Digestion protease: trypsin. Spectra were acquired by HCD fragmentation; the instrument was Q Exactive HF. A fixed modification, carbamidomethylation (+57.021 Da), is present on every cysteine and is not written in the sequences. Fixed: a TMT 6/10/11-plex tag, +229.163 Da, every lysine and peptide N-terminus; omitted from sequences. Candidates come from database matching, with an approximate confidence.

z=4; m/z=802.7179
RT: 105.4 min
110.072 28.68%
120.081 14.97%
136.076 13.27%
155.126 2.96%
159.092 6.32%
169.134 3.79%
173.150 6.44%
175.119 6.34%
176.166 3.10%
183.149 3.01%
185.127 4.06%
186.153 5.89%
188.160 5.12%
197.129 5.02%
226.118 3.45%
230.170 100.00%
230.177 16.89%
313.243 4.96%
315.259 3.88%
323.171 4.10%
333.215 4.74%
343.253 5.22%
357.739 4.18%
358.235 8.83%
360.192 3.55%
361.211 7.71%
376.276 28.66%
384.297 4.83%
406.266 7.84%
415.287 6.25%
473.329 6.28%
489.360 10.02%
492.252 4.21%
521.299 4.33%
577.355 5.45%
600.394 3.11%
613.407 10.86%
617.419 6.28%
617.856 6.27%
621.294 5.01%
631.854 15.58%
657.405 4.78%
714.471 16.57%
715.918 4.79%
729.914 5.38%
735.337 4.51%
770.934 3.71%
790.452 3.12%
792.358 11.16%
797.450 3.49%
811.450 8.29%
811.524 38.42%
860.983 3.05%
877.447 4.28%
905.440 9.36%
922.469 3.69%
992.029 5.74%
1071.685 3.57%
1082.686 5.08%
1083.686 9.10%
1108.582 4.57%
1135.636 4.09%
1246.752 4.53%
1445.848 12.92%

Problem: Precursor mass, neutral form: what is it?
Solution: Using (m/z − 1.00728) × 4, the mass is 3206.842 Da.

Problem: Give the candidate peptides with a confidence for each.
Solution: MMENGIKPVYVFDGKPPQLK [high]

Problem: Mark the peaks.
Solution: cleaved tag at 230.170, y5 at 811.524, y1 at 376.276, y4 at 714.471, b7^2 at 631.854, Imm-F at 120.081, Imm-Y at 136.076, b5 at 792.358, y7^2 at 613.407, y2 at 489.360, b6 at 905.440, b10^2 at 811.450, y5^2 at 406.266, b1 at 361.211, y3 at 617.419, int(GK) at 415.287, b13^2 at 992.029, b9^2 at 729.914, int(PV) at 197.129, b3 at 621.294, a1 at 333.215, b4 at 735.337, a6 at 877.447, b2 at 492.252, y4^2 at 357.739, int(PPQ) at 323.171, int(PV-CO) at 169.134, int(PVY) at 360.192, int(PQ) at 226.118, y3-NH3 at 600.394, b11^2 at 860.983

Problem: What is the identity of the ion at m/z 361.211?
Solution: m/z 361.211: b1, the first residue (M), charge 1+.

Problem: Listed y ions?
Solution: y1, y2, y3, y4, y5 and y7.